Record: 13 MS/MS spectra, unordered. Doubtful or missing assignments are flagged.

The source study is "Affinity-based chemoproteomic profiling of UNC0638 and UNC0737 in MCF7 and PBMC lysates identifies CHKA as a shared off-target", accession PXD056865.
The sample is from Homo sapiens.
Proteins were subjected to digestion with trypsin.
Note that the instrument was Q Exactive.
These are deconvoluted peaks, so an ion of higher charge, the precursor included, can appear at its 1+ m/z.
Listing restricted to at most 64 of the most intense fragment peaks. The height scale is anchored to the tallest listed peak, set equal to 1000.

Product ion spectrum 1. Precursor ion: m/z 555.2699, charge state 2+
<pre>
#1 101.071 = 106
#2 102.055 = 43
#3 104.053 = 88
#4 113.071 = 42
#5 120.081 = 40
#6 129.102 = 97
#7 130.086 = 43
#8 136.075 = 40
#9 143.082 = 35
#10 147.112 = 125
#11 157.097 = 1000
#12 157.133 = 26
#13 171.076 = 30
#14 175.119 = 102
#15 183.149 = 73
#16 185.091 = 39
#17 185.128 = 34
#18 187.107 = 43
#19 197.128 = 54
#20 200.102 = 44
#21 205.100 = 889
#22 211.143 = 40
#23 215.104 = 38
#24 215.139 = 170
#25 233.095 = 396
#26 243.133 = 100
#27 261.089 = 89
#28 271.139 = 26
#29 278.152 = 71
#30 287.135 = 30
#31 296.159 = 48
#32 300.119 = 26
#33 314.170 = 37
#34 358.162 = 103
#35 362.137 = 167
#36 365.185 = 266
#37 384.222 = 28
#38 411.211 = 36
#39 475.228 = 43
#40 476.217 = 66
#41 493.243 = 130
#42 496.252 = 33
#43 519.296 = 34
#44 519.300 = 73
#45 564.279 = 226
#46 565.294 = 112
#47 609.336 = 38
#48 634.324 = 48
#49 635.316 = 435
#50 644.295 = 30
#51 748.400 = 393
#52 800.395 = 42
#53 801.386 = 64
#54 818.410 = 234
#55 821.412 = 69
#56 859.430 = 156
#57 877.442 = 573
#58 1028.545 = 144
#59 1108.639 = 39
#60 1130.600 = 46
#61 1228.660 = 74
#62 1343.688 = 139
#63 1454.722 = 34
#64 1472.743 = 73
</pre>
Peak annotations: y(1) +K 147.11 | y(2) +M 278.15 | y(3) +S 365.19 | y(4) +Q 493.24 | y(5) +A 564.28 | y(6) +A 635.32 | y(7) +L 748.40 | y(8) +E 877.44 | b(2) +TM 233.10 | b(3) +E 362.14 | y(1)-H2O 129.10 | y(1)-NH3 130.09 | y(4)-H2O 475.23 | y(4)-NH3 476.22 | y(8)-H2O 859.43 | a(2) 205.10 | int AA 143.08 | int LA-CO 157.13 | int LA 185.13 | int AQ 200.10 | int EL-CO 215.14 | int EL 243.13 | int ME 261.09 | int AAQ 271.14 | int AQS 287.14 | int ELA-H2O 296.16 | int ELA 314.17 | int LAAQ 384.22 | immonium Q 101.07 | immonium E 102.06 | immonium M 104.05
Candidate peptides: {"TMELAAQSMK": "very strong, 99%"}

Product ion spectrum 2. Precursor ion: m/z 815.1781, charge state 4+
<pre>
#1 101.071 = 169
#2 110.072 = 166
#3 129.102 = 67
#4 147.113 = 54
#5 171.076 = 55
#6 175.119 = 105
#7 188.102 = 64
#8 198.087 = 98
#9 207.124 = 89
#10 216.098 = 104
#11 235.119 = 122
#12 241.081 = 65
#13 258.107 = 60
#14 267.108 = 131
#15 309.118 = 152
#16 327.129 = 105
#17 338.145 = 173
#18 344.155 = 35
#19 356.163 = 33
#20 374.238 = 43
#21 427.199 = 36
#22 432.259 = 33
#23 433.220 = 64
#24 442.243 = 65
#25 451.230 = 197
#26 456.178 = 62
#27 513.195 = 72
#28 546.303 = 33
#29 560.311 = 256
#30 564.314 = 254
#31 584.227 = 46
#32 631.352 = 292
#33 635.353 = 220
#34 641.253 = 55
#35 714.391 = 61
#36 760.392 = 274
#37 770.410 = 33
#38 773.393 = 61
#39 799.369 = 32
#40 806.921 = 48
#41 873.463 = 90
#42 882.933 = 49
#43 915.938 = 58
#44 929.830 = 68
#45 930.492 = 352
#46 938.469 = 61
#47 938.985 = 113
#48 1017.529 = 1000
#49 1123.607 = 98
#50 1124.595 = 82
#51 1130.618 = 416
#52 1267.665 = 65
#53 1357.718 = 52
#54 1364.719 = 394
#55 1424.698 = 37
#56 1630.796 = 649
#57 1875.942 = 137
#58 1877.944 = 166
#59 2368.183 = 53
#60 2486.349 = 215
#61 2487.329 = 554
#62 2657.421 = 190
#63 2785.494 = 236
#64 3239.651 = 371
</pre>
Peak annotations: y(1) +R 175.12 | y(4) +VSA 432.26 | y(6) +GA 560.31 | y(7) +A 631.35 | y(8) +E 760.39 | y(9) +L 873.46 | y(10) +G 930.49 | y(11) +S 1017.53 | y(12) +L 1130.62 | y(13) +H 1267.67 | y(14) +P 1364.72 | y(25) 2487.33 | y(27) +GL 2657.42 | y(29) +GA 2785.49 | b(2) +QS 216.10 | b(3) +Q 344.16 | b(2)-H2O 198.09 | b(3)-NH3 327.13 | b(4)-NH3 456.18 | b(5)-NH3 513.20 | b(6)-NH3 584.23 | b(7)-NH3 641.25 | b(14)-H2O 1424.70 | b(19)-H2O 1875.94 | b(19)-H2O++ 938.47 | b(19)-NH3++ 938.99 | b(24)-NH3 2368.18 | a(1) 101.07 | a(2) 188.10 | int PH-CO 207.12 | int PH 235.12 | int QE 258.11 | immonium H 110.07
Candidate peptides: {"QSQEGAGLPSHHGRPAGLLPHLSGLEAGAVSAR": "very strong, 99%"}

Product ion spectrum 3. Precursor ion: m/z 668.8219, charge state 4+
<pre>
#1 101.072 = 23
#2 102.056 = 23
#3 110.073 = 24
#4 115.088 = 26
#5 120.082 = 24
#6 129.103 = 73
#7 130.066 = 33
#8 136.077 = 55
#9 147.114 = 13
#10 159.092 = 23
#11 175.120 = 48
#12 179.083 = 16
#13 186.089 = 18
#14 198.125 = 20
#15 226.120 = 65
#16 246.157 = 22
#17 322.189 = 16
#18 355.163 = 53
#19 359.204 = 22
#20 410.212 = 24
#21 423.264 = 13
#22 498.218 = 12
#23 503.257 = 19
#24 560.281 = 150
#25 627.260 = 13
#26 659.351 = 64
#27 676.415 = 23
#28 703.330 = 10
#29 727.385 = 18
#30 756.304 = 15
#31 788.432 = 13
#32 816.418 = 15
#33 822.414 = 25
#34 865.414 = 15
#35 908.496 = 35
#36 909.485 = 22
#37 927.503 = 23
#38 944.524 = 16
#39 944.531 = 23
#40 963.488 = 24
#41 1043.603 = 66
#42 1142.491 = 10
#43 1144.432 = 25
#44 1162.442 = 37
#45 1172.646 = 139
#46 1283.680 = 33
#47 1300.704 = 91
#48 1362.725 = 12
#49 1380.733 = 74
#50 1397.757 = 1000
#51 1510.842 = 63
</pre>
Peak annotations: y(1) +R 175.12 | y(3) +PS 359.20 | y(9) 944.52 | y(10) +V 1043.60 | y(11) +E 1172.65 | y(12) +Q 1300.70 | y(13) +P 1397.76 | y(14) +L 1510.84 | b(10) 1162.44 | y(7)-NH3 727.39 | y(9)-NH3 927.50 | y(12)-NH3 1283.68 | y(13)-NH3 1380.73 | b(4)-H2O 498.22 | b(5)-H2O 627.26 | b(6)-H2O 756.30 | b(10)-H2O 1144.43 | a(1) 102.06 | int PQ-CO 198.13 | int PQ 226.12 | int PQE 355.16 | immonium Q 101.07
Candidate peptides: {"EEKEEEDDSALPQEVSIAASRPSR": "strong, 90%"}

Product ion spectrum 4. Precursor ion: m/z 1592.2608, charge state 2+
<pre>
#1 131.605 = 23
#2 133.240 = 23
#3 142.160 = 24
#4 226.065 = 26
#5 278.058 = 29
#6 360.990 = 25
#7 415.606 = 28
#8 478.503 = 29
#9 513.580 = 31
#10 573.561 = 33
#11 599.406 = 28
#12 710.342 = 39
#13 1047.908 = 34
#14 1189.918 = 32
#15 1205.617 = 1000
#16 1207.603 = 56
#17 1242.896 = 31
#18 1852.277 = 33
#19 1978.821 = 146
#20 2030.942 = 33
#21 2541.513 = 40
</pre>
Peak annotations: y(10) 1205.62
Candidate peptides: {"MDVC[Carbamidomethyl]QKVDLLGASRC[Carbamidomethyl]NMLSHSLTTYQR": "weak, 60%", "other": "weak, 40%"}

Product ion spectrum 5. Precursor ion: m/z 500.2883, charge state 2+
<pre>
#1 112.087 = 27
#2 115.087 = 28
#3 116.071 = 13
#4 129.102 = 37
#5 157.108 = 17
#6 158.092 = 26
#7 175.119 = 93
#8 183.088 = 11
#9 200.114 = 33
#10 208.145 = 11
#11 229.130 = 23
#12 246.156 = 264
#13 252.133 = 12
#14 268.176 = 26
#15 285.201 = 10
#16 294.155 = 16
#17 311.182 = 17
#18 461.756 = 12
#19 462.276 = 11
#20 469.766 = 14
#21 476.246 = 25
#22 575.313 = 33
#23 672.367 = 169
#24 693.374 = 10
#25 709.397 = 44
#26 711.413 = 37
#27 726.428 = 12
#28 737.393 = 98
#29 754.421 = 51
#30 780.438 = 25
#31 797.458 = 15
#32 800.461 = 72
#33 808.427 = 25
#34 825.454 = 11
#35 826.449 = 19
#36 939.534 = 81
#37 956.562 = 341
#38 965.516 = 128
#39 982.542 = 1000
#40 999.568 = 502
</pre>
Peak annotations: y(1) +R 175.12 | y(2) +A 246.16 | y(4) +ET 476.25 | b(7) 754.42 | b(8) +A 825.45 | y(1)-H2O 157.11 | y(1)-NH3 158.09 | y(2)-NH3 229.13 | b(7)-NH3 737.39 | b(8)-NH3 808.43 | a(7) 726.43 | a(8) 797.46 | parent 999.57 | immonium R-NH3 112.09
Candidate peptides: {"RPAKAETAR": "moderate, 80%", "other": "very weak, 20%"}

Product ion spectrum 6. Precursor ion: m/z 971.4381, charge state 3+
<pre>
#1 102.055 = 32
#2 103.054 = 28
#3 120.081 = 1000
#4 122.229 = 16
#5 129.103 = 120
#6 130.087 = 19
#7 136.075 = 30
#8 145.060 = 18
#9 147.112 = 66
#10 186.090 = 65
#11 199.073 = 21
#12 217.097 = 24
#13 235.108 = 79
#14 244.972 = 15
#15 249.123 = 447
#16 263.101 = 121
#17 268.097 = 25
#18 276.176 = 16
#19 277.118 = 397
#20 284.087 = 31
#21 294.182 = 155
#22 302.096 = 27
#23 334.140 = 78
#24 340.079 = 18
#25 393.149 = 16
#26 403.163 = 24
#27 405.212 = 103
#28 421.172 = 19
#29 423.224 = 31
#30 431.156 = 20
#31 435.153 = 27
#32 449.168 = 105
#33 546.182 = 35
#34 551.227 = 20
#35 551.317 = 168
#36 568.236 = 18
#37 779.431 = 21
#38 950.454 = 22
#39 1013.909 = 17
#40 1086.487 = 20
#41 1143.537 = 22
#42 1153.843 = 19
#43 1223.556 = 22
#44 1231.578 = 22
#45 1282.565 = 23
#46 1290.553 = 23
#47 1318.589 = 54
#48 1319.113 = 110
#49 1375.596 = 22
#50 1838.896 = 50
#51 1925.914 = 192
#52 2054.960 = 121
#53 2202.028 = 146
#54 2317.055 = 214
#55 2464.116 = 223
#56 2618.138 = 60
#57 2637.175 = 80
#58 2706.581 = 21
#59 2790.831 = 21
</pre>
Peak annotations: y(1) +K 147.11 | y(2) +F 294.18 | y(3) +E 423.22 | y(4) +K 551.32 | y(6) +LD 779.43 | y(15) 1838.90 | y(16) +S 1925.91 | y(17) +E 2054.96 | y(18) +F 2202.03 | y(19) +D 2317.06 | y(20) +F 2464.12 | y(22)++ +GD 1318.59 | b(2) +FE 277.12 | b(3) +G 334.14 | b(4) +D 449.17 | y(1)-H2O 129.10 | y(1)-NH3 130.09 | y(3)-H2O 405.21 | y(20)-H2O++ 1223.56 | y(22)-H2O 2618.14 | b(4)-H2O 431.16 | a(2) 249.12 | a(4) 421.17 | int DF-CO 235.11 | int DF 263.10 | int EGD-H2O 284.09 | int EGD 302.10 | int GDFD 435.15 | immonium E 102.06 | immonium F 120.08
Candidate peptides: {"FEGDFDFESANAQFNREELDKEFK": "very strong, 99%"}

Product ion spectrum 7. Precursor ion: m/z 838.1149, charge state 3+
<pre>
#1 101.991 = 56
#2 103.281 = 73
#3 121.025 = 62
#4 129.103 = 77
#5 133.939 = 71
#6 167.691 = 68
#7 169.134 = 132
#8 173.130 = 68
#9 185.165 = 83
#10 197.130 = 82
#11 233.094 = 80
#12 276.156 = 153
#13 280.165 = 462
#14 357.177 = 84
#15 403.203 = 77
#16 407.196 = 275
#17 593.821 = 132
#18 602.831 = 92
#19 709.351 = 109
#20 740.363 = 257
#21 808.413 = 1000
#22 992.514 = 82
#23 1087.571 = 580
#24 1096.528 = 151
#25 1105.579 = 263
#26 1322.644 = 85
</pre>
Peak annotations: y(2) +EK 276.16 | y(3) +M 407.20 | y(6) +GYI 740.36 | y(10) 1096.53 | b(6) 709.35 | b(7) +V 808.41 | b(10) +PVT 1105.58 | b(11)++ +V 602.83 | y(1)-H2O 129.10 | b(10)-H2O 1087.57 | b(11)-H2O++ 593.82 | int VP-CO 169.13 | int VP 197.13 | int DAAV 357.18
Candidate peptides: {"ALC[Carbamidomethyl]HLNVPVTVVLDAAVGYIMEK": "strong, 90%"}

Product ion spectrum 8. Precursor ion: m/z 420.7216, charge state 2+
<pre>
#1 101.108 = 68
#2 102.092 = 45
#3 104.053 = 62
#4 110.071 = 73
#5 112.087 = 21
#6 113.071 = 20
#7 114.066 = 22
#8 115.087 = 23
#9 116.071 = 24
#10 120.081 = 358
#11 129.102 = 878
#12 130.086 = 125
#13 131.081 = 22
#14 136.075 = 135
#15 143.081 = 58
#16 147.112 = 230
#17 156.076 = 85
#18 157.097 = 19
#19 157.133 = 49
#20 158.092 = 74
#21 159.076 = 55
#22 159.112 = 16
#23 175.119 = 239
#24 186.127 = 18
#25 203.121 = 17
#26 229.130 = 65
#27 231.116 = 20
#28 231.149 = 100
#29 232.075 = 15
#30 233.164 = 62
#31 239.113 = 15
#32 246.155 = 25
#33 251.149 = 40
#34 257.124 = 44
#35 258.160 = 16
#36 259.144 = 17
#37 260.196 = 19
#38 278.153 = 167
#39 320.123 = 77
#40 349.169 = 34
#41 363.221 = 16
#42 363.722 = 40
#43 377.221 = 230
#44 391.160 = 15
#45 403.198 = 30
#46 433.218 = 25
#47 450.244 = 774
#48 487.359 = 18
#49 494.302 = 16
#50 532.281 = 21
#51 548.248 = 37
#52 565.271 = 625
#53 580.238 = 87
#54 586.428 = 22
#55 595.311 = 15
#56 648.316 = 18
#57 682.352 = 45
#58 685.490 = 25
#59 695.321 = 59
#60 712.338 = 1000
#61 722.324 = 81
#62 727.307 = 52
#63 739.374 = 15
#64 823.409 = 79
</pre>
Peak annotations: y(1) +R 175.12 | y(2) +A 246.16 | y(4) +GF 450.24 | y(5) +D 565.27 | y(6) +F 712.34 | y(1)-NH3 158.09 | y(2)-NH3 229.13 | y(4)-NH3 433.22 | y(5)-NH3 548.25 | b(2)-H2O 258.16 | b(2)-NH3 259.14 | b(6)-H2O 648.32 | a(1) 101.11 | int FDG 320.12 | int DGFA 391.16 | immonium R-NH3 112.09 | immonium F 120.08
Candidate peptides: {"KFDGFAR": "very strong, 99%"}

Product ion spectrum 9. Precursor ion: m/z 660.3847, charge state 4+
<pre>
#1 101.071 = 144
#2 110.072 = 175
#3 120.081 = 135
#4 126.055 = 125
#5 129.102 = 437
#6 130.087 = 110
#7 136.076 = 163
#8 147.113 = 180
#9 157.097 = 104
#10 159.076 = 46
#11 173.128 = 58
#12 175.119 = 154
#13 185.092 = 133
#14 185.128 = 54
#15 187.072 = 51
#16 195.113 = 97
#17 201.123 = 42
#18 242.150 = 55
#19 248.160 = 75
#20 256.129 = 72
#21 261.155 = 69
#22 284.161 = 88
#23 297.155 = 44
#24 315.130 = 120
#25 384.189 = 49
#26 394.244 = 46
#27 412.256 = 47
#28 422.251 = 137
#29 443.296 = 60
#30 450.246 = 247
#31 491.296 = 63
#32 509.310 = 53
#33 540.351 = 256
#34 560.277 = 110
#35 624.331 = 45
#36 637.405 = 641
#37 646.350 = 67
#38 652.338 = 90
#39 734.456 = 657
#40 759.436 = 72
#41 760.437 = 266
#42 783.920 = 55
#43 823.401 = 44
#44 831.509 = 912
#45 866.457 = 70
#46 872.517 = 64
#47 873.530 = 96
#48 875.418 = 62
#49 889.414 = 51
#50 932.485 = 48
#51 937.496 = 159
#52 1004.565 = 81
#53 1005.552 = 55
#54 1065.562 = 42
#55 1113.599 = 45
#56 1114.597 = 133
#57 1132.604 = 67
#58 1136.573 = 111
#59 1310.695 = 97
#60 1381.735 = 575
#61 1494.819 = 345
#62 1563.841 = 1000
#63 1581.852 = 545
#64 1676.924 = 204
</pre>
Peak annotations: y(1) +K 147.11 | y(4) +PAK 443.30 | y(5) +P 540.35 | y(6) +P 637.41 | y(7) +P 734.46 | y(8) +P 831.51 | b(3) +GAL 242.15 | b(5) +AH 450.25 | b(14) 1310.70 | b(15) +A 1381.74 | b(16) +L 1494.82 | b(17) +S 1581.85 | y(1)-H2O 129.10 | y(1)-NH3 130.09 | b(10)-NH3 937.50 | b(17)-H2O 1563.84 | b(18)-H2O 1676.92 | a(2) 101.07 | a(5) 422.25 | int SA 159.08 | int LS-CO 173.13 | int AL 185.13 | int PP 195.11 | int LS 201.12 | int PPAK 394.24 | int PPPAK 491.30 | immonium H 110.07
Candidate peptides: {"GALAHPGRPPPTSAALSLLPPPPPAKK": "strong, 90%"}

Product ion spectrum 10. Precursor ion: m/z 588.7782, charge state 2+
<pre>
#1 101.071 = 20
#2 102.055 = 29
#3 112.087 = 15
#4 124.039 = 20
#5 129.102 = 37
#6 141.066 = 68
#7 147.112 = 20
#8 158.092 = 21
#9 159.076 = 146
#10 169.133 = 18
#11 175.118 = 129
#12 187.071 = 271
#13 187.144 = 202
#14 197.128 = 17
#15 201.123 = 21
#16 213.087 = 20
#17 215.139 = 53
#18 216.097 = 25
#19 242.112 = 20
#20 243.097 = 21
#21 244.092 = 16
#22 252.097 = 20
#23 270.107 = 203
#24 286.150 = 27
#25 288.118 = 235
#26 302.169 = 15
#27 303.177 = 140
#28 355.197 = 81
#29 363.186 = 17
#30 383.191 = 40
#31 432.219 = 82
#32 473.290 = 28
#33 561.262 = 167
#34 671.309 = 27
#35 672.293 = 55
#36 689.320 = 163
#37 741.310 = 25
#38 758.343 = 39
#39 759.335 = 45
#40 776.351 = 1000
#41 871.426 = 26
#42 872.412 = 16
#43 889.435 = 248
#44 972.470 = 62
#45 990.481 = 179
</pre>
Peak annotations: y(1) +R 175.12 | y(2) +Q 303.18 | y(3) +E 432.22 | y(4) +E 561.26 | y(5) +Q 689.32 | y(6) +S 776.35 | y(7) +L 889.44 | y(8) +T 990.48 | b(2) +GE 187.07 | b(3) +T 288.12 | y(1)-NH3 158.09 | y(2)-NH3 286.15 | y(5)-H2O 671.31 | y(5)-NH3 672.29 | y(6)-H2O 758.34 | y(7)-H2O 871.43 | y(7)-NH3 872.41 | y(8)-H2O 972.47 | b(3)-H2O 270.11 | b(4)-H2O 383.19 | a(2) 159.08 | int TL-CO 187.14 | int TL-H2O 197.13 | int LS 201.12 | int TL 215.14 | int SQ 216.10 | int TLS 302.17 | immonium Q 101.07 | immonium E 102.06 | immonium R-NH3 112.09
Candidate peptides: {"GETLSQEEQR": "very strong, 99%"}

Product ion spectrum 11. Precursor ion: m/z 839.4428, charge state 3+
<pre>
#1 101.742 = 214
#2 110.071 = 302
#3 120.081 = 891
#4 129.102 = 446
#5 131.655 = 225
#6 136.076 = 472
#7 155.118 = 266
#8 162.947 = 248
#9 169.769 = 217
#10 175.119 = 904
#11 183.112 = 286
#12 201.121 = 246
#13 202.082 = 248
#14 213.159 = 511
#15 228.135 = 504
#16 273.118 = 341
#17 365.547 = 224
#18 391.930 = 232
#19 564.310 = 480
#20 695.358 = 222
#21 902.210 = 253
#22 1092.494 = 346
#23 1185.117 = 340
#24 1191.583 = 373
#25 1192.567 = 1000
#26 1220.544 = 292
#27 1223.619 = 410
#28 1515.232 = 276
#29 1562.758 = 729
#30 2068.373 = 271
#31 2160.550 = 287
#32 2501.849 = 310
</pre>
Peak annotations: y(1) +R 175.12 | y(4) +LEF 564.31 | y(8) 1092.49 | y(9) +V 1191.58 | y(13) 1562.76 | b(2) +LN 228.14 | int SGQ 273.12 | immonium H 110.07 | immonium F 120.08
Candidate peptides: {"LNSSNLVILSGQVVEHFDLEFR": "strong, 90%"}

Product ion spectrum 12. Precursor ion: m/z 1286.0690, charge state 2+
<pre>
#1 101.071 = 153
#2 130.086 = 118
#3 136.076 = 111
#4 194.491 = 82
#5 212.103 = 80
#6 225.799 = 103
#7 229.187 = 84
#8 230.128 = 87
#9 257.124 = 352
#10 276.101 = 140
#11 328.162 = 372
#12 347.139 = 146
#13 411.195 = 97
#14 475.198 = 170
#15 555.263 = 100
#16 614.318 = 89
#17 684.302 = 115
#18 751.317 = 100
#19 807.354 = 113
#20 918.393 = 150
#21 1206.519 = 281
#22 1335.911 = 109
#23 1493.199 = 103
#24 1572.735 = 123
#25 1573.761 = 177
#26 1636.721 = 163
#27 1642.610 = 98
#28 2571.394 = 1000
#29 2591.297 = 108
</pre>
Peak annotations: y(4) 555.26 | y(5) +E 684.30 | y(7) +AY 918.39 | y(13) 1636.72 | b(3) +GAQ 257.12 | b(4) +A 328.16 | b(5) +M[Oxidation] 475.20 | b(8) +QFG 807.35 | y(1)-NH3 130.09 | y(13)-CH4SO 1572.74 | a(2) 101.07 | int QAM[Oxidation] 347.14 | immonium Y 136.08
Candidate peptides: {"GAQAM[Oxidation]QFGQPLVFDM[Oxidation]AYENYMK": "strong, 90%"}

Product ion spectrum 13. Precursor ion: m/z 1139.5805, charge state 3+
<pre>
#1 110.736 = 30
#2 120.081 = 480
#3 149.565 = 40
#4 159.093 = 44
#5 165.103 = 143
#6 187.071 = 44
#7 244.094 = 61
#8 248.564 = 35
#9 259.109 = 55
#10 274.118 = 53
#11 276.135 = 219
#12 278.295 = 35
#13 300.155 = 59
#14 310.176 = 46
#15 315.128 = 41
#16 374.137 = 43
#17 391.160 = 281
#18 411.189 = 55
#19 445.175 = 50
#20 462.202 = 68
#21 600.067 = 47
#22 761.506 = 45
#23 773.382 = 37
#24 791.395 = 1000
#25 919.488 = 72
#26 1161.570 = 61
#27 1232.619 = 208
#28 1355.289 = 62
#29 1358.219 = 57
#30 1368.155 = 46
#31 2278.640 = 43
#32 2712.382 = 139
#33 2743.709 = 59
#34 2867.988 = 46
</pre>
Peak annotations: y(2) +YK 310.18 | y(7) 791.40 | y(8) +K 919.49 | y(11) +ANQ 1232.62 | b(2) +FQ 276.14 | b(3) +D 391.16 | b(4) +A 462.20 | y(7)-H2O 773.38 | b(2)-NH3 259.11 | b(3)-NH3 374.14 | b(4)-NH3 445.18 | int DA 187.07 | int QD 244.09 | int SW 274.12 | int DAL 300.16 | int QDA 315.13 | immonium F 120.08 | immonium W 159.09
Candidate peptides: {"FQDALEPLLSWLADTEELIANQKPPSAEYK": "strong, 90%"}